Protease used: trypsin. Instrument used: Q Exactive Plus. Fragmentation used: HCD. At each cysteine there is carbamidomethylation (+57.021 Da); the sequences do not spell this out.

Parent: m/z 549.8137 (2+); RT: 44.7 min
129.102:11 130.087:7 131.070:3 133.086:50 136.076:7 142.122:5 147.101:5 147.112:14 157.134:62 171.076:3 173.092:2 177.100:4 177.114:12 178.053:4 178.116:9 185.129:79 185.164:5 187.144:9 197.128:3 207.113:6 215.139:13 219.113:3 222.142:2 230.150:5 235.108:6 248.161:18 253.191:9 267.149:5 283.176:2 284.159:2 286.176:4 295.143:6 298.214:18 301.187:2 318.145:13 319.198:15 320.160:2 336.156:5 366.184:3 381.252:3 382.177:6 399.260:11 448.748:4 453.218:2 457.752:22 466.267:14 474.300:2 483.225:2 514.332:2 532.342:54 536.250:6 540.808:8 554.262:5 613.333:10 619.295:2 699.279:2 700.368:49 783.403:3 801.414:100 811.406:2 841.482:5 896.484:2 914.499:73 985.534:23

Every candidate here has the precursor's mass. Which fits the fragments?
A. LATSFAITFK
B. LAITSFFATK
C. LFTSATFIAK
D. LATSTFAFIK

The peptide is LAITSFFATK (B). Counting the matched b and y ions gives 6 for A, 13 for B, 2 for C and 6 for D.

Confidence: almost certain
Peak labels: 147.112 (y1+) | 248.161 (y2+) | 319.198 (y3+) | 466.267 (y4+) | 613.333 (y5+) | 700.368 (y6+) | 801.414 (y7+) | 914.499 (y8+) | 457.752 (y8++) | 985.534 (y9+) | 185.129 (b2+) | 298.214 (b3+) | 399.260 (b4+) | 129.102 (y1-H2O+) | 130.087 (y1-NH3+) | 230.150 (y2-H2O+) | 301.187 (y3-H2O+) | 783.403 (y7-H2O+) | 896.484 (y8-H2O+) | 448.748 (y8-H2O++) | 381.252 (b4-H2O+) | 157.134 (a2+) | 540.808 (p-H2O++) | 173.092 (AT internal) | 187.144 (IT-CO internal) | 197.128 (IT-H2O internal) | 207.113 (SF-CO internal) | 215.139 (IT internal) | 219.113 (FA internal) | 235.108 (SF internal) | 267.149 (FF-CO internal) | 286.176 (AIT internal) | 295.143 (FF internal) | 318.145 (TSF-H2O internal) | 320.160 (FAT internal) | 336.156 (TSF internal) | 366.184 (FFA internal) | 382.177 (SFF internal) | 483.225 (TSFF internal)